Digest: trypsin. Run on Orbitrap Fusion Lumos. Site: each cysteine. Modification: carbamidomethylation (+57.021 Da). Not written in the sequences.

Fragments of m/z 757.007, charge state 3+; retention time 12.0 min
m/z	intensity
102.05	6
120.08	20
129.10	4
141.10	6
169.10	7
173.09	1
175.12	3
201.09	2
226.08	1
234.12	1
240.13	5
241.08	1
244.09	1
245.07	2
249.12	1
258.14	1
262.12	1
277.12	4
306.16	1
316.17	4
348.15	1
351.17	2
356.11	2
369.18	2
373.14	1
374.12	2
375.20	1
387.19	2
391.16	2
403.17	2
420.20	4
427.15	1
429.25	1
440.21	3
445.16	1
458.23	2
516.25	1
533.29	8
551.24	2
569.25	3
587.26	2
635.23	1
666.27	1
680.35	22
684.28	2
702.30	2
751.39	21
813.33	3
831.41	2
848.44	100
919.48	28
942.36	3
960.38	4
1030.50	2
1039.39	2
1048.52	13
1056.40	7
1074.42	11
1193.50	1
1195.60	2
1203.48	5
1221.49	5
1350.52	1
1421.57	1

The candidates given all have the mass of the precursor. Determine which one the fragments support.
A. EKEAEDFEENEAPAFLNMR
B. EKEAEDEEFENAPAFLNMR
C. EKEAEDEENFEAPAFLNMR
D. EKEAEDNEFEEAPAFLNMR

C, namely EKEAEDEENFEAPAFLNMR.

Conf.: 99%
Interpreted peaks: a1 = 102.05; immonium F = 120.08; int AP-CO = 141.10; int AP = 169.10; int EA-CO = 173.09; y1 = 175.12; int EA = 201.09; int EN-H2O = 226.08; int NF-CO = 234.12; b2-H2O = 240.13; int EN = 244.09; int FE-CO = 249.12; b2 = 258.14; int NF = 262.12; int FE = 277.12; y2 = 306.16; int PAF = 316.17; int FEA = 348.15; int EDE-H2O = 356.11; b3-H2O = 369.18; int EDE = 374.12; int FLN = 375.20; b3 = 387.19; int ENF = 391.16; y3-NH3 = 403.17; y3 = 420.20; int PAFL = 429.25; b4-H2O = 440.21; int EAED = 445.16; b4 = 458.23; y9-NH3(2+) = 516.25; y4 = 533.29; b5-H2O = 569.25; b5 = 587.26; y5 = 680.35; b6-H2O = 684.28; b6 = 702.30; y6 = 751.39; b7-H2O = 813.33; y7 = 848.44; y8 = 919.48; b8-H2O = 942.36; b8 = 960.38; y9-H2O = 1030.50; y9 = 1048.52; b9-H2O = 1056.40; b9 = 1074.42; a10 = 1193.50; y10 = 1195.60; b10-H2O = 1203.48; b10 = 1221.49; b11 = 1350.52; b12 = 1421.57